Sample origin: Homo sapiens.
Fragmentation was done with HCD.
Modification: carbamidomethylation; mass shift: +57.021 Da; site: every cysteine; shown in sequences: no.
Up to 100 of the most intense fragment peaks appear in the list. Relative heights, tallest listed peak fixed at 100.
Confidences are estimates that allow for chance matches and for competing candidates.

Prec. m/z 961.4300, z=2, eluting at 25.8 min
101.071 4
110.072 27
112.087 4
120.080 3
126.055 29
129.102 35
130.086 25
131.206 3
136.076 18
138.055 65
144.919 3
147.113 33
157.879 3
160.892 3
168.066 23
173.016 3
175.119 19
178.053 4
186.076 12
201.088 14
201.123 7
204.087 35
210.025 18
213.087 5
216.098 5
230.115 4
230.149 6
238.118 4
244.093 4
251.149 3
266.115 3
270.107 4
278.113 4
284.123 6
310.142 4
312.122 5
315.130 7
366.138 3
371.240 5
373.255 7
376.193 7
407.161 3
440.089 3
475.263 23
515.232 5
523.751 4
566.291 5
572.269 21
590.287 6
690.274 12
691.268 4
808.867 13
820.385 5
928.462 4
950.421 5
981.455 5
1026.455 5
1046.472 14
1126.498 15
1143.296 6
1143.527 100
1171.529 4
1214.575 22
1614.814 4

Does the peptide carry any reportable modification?
The answer is no.

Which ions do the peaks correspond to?
imm R-NH3	112.087
imm Y	136.076
y1	175.119
b2-H2O	213.087
b3-H2O	284.123
internal-AEN	315.130
y3	376.193
y4	475.263
y9-NH3^2	515.232
y9^2	523.751
y10^2	572.269
y5	590.287
b6-H2O	690.274
b6-NH3	691.268
y7	820.385
y9	1046.472
y10-NH3	1126.498
y10	1143.527
y11	1214.575

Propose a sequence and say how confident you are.
ETAENYAPPETEDVSNR (prob. 90%)

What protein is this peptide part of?
Sperm acrosome membrane-associated protein 1 (SPACA1, Q9HBV2), residues 57 to 73.